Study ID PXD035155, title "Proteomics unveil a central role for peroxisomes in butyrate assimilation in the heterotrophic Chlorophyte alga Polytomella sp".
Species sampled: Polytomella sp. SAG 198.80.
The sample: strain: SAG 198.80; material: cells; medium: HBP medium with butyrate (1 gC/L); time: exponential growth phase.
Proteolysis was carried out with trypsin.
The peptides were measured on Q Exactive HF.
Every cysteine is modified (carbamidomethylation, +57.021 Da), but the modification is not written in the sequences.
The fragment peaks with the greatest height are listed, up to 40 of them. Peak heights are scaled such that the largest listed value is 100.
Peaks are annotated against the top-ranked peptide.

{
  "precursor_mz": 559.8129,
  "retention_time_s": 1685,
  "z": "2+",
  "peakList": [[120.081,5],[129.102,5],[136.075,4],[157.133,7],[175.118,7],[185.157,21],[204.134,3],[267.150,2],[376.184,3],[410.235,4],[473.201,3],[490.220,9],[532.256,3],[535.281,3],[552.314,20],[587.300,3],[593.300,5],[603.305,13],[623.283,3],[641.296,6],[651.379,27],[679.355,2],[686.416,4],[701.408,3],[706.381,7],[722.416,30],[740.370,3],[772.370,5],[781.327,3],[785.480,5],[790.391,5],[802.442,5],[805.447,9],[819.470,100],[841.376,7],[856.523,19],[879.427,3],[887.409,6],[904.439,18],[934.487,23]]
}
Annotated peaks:
ion	m/z
y_1 +R	175.118
y_4 +YTL	552.314
y_5 +V	651.379
y_6 +A	722.416
y_7 +P	819.470
y_7++	410.235
y_8 +D	934.487
y_4-NH3	535.281
y_7-NH3	802.442
a_2	157.133
Imm-Y	136.075
Possible identities:
1. ALDPAVYTLR [99%]
Formula: C51H83N13O15
Theoretical neutral mass: 1117.6132 Da
Precursor error: -1.7 ppm
Intensity explained: 55%
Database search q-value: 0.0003
Protein match: Aminotransferase class I/classII large domain-containing protein (PPAR00522_LOCUS736, A0A7S0UML8)
Residues: 445-454
Stretches of unproven order: A1-L2, Y7-L9